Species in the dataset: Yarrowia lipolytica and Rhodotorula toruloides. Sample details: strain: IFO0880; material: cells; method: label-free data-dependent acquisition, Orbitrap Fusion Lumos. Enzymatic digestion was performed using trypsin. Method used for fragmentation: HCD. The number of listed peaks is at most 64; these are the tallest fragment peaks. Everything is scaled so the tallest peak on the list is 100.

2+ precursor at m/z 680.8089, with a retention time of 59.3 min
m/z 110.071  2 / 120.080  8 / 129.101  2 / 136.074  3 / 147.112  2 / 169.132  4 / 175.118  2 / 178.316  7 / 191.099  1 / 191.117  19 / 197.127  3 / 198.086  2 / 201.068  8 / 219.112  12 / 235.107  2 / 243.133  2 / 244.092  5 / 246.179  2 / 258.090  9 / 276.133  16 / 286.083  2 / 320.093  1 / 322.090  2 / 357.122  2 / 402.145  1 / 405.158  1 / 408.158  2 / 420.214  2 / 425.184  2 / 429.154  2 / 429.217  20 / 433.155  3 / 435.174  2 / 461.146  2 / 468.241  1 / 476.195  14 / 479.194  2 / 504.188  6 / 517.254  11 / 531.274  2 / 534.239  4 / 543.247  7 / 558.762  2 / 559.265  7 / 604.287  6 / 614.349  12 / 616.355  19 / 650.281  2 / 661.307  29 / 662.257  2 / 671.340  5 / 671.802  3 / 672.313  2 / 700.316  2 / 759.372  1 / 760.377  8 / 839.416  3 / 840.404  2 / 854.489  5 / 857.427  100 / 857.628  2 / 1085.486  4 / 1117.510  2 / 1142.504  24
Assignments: 857.427 [y8], 661.307 [y6], 1142.504 [y10], 429.217 [y8^2+], 191.117 [a2], 276.133 [b3], 476.195 [a4], 219.112 [b2], 517.254 [y4], 258.090 [int GC(nem)-CO], 760.377 [y7], 120.080 [Imm-F], 543.247 [y9^2+], 504.188 [b4], 604.287 [y5], 1085.486 [y9], 169.132 [int PV-CO], 534.239 [y9-H2O^2+], 433.155 [int FGC(nem)], 197.127 [int PV], 671.802 [precursor-H2O^2+], 839.416 [y8-H2O], 840.404 [y8-NH3], 286.083 [int GC(nem)], 700.316 [b6], 672.313 [a6], 175.118 [y1], 420.214 [y8-H2O^2+], 425.184 [int C(nem)PV]
Possible sequences:
- AFGC(nem)PVGSPMNR (very strong)
Modifications: N-ethylmaleimide on C4 | Formula: C58H89N17O17S2 | Calculated mass: 1359.6064 Da | Error: -2.3 ppm | Explained intensity: 74% | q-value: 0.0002 | Order not fixed by the main ion series: A1-F2, P9-N11